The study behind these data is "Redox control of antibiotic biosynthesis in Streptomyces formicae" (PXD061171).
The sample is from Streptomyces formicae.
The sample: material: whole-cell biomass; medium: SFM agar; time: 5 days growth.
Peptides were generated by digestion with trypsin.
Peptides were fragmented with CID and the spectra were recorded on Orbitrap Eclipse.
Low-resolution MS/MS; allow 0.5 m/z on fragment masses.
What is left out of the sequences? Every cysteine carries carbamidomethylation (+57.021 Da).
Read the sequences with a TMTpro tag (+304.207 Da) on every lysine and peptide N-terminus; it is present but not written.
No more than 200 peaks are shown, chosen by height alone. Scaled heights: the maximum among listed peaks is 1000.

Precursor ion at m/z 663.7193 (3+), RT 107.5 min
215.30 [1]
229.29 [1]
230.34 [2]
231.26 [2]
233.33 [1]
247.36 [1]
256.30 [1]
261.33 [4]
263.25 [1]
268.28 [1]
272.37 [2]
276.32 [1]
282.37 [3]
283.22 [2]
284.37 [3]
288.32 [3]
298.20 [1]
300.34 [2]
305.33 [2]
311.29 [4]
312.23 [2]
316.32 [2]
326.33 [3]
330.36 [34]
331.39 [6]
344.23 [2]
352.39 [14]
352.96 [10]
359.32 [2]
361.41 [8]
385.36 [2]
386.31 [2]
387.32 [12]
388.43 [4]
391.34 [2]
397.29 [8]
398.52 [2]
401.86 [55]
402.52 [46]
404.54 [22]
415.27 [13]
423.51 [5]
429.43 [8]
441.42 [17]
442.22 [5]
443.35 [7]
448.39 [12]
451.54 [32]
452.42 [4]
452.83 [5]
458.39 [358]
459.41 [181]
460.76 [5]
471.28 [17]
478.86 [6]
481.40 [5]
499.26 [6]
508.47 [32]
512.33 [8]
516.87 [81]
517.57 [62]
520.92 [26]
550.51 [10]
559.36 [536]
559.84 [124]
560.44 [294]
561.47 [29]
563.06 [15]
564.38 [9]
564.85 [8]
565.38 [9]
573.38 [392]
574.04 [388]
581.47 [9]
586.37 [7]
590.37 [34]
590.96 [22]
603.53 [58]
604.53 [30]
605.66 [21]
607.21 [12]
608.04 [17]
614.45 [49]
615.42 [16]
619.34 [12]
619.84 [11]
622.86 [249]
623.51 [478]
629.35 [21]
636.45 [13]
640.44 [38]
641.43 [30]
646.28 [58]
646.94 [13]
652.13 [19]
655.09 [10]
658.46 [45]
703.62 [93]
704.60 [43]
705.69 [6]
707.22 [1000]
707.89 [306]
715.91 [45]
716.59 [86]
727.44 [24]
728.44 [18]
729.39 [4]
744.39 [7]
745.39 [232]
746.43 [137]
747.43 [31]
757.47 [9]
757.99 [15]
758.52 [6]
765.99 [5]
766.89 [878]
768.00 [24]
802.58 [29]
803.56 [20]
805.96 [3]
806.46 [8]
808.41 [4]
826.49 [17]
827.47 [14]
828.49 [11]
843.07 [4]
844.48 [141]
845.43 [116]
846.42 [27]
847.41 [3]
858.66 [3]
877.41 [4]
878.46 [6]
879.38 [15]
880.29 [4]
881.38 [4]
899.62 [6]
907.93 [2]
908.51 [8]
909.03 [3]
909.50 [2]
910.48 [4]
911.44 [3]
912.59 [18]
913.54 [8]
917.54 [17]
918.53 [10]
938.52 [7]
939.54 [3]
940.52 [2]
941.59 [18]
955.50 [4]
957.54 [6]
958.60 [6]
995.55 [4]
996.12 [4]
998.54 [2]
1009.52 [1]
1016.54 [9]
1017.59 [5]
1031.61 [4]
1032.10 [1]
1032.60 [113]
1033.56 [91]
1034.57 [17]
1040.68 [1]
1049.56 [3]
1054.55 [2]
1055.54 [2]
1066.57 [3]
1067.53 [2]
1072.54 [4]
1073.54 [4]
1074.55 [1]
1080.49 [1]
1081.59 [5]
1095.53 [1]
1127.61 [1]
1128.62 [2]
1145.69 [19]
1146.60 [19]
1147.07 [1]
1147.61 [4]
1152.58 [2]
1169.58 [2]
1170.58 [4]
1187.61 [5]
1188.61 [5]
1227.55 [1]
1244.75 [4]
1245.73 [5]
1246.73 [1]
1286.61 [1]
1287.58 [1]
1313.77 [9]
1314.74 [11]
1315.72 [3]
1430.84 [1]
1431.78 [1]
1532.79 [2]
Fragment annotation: 458.39 y3 +PWR, 559.36 y4 +T, 658.46 y5 +V, 745.39 y6 +S, 844.48 y7 +V, 703.62 b4, 802.58 b5 +V, 401.86 b5++, 1032.60 b7 +DD, 516.87 b7++, 573.38 b8++ +I, 622.86 b9++ +V, 715.91 b11++ +SV, 766.89 b12++ +T, 640.44 y5-H2O, 727.44 y6-H2O, 707.22 b11-H2O++, 704.60 b4 iso1, 746.43 y6 iso1, 1033.56 b7 iso1
ID: VSLVVDDIVSVTPWR (0.99)
Modifications: only the fixed ones
Calculated monoisotopic mass: 1988.1267 Da
Error: +4.7 ppm
Cleavages seen: 8 of 14
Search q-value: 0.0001
From protein: Pyridoxamine 5'-phosphate oxidase N-terminal domain-containing protein (KY5_6381c, A0A291QI50)
Residues: 66-80
Species: Streptomyces formicae
Observed mass: 1988.136 Da
Order not shown by the fragments: V1-V4, P13-R15